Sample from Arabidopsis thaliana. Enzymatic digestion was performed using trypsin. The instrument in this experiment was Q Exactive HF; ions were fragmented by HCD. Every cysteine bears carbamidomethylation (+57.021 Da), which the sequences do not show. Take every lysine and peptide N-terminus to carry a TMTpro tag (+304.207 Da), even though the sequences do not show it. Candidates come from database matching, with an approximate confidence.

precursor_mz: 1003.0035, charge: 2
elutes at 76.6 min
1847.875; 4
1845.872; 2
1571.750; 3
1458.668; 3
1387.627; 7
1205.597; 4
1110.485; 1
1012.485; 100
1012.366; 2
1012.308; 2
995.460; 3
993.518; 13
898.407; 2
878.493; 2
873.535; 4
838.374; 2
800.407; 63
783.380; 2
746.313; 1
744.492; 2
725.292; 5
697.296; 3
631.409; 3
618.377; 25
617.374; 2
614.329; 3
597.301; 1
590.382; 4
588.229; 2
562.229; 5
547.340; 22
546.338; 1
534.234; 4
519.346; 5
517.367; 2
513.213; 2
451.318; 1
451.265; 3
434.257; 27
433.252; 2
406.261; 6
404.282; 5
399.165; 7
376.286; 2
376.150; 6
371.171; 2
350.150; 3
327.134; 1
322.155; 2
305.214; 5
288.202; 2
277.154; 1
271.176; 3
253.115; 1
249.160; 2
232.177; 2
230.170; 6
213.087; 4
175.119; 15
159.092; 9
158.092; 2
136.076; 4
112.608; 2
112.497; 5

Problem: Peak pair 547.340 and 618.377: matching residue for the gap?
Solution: The residue mass of alanine (A) is 71.037, which matches the gap of 71.037.

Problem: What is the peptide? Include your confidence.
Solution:
#1 ELAPYDPDWYYIR (confidence 99%)

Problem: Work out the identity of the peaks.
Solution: 136.076 (Imm-Y) | 158.092 (y(1)-NH3) | 159.092 (Imm-W) | 175.119 (y(1)) | 213.087 (internal-DP) | 249.160 (internal-YI-CO) | 271.176 (y(2)-NH3) | 277.154 (internal-YI) | 288.202 (y(2)) | 305.214 (whole tag) | 322.155 (internal-WY-CO) | 327.134 (internal-YY) | 350.150 (internal-WY) | 376.150 (internal-PYD) | 399.165 (internal-PDW) | 406.261 (a(1)) | 433.252 (y(3)-H2O) | 434.257 (b(1)) | 451.265 (y(3)) | 513.213 (internal-WYY) | 519.346 (a(2)) | 547.340 (b(2)) | 562.229 (internal-PDWY) | 588.229 (internal-PYDPD) | 590.382 (a(3)) | 597.301 (y(4)-NH3) | 614.329 (y(4)) | 618.377 (b(3)) | 725.292 (internal-PDWYY) | 783.380 (y(5)-NH3) | 800.407 (y(5)) | 838.374 (internal-PDWYYI) | 878.493 (b(5)) | 898.407 (y(6)-NH3) | 993.518 (b(6)) | 995.460 (y(7)-NH3) | 1012.485 (y(7)) | 1110.485 (y(8)-NH3) | 1205.597 (b(8)) | 1387.627 (y(10)) | 1458.668 (y(11)) | 1571.750 (y(12))

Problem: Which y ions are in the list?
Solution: y1, y2, y3, y4, y5, y7, y10, y11 and y12.

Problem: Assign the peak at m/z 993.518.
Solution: That peak, m/z 993.518, is b(6): the first 6 residues (ELAPYD), charge 1+.